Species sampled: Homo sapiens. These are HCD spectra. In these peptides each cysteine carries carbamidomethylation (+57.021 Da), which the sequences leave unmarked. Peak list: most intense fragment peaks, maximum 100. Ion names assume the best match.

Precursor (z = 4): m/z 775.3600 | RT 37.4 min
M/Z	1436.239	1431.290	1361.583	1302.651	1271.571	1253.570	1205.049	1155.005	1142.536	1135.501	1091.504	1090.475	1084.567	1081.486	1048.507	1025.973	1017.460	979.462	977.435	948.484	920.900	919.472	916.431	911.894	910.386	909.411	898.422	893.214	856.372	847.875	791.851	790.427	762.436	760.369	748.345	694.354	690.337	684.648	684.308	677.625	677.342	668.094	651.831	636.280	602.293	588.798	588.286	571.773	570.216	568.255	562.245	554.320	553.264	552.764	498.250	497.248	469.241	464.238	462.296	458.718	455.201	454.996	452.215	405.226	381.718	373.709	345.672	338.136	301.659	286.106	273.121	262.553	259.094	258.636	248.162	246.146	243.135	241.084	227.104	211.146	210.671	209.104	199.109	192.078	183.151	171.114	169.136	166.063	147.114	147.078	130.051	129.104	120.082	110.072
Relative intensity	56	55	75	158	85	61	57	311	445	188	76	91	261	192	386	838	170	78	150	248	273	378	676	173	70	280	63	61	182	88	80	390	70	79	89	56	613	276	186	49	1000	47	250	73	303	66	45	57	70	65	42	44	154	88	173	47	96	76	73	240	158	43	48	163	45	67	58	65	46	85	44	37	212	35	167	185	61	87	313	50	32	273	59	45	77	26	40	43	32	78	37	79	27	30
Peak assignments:
immonium H: 110.072
y1-H2O: 129.104
y1: 147.114
internal GI: 171.114
internal PL-CO: 183.151
internal EP-CO: 199.109
b2: 209.104
internal PL: 211.146
internal EP: 227.104
internal EE-H2O: 241.084
internal IE: 243.135
y2: 248.162
internal EE: 259.094
internal TNG: 273.121
b6-H2O++: 301.659
y6++: 345.672
b4: 405.226
y8++: 458.718
y4: 464.238
internal PVTNG: 469.241
y10++: 571.773
b6-H2O: 602.293
y11++: 636.280
b7: 677.342
y18+++: 684.308
y18+++ M+1: 684.648
y6: 690.337
b13++: 694.354
y13++: 748.345
b8: 790.427
y14++: 791.851
y15-NH3++: 847.875
y15++: 856.372
y8-H2O: 898.422
y16-H2O++: 911.894
y8: 916.431
b9: 919.472
y16++: 920.900
y17++: 977.435
y18-NH3++: 1017.460
y18++: 1025.973
b10: 1048.507
y19-H2O++: 1081.486
y19++: 1090.475
y10: 1142.536
y20++: 1155.005
b22++: 1205.049
b23++: 1253.570
y11: 1271.571
ID: AHPVTNGIEEPLEESSHEPEPEPESETK
Est. probability: 0.99
Close rivals: none found
Elemental formula: C131H200N34O53 | Calculated monoisotopic mass: 3097.4000 Da | Share of listed intensity explained: 71% | From protein: Ras GTPase-activating protein-binding protein 2 (G3BP2, Q9UN86) | Residues: 178-205 | Order taken from the database: A1-H2, P3-V4, T5-G7, S16-H17, P19-E20, P21-E22, S25-E26